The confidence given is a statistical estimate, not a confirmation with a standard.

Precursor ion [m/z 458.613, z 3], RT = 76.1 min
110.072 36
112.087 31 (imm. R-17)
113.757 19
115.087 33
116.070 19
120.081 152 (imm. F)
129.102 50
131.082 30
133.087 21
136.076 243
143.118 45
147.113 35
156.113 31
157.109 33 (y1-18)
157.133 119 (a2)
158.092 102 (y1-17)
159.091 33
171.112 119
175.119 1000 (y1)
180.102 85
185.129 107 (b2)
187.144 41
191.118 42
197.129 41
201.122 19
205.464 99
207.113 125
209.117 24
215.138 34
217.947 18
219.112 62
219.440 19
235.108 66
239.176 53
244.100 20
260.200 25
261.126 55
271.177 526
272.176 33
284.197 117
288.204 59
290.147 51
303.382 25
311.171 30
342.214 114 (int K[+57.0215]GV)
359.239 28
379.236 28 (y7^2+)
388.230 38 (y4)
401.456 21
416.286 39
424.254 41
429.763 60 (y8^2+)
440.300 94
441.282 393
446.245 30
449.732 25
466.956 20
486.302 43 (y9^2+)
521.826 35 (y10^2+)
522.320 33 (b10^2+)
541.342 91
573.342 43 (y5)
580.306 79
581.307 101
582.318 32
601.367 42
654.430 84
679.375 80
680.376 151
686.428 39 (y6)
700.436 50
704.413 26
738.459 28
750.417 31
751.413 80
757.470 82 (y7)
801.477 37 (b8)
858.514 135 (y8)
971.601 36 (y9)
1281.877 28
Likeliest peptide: IAFAITAIK[+57.0215]GVGR
How sure: probable, 90%
PTMs: carbamidomethylation on K9
Molecular formula: C63H108N18O16
Calculated mass: 1372.8191 Da
Backbone bonds with an ion: 10 of 12
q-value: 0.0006
Measured neutral mass: 1372.817 Da
Order taken from the database: I1-A2, V11-G12

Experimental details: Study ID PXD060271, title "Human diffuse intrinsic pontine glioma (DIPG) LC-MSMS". Biological source: Homo sapiens. Experimental condition: material: cells; extract: anti-Flag immunoprecipitation. enzyme=trypsin. The measurements used Q Exactive HF as the mass spectrometer and HCD for fragmentation.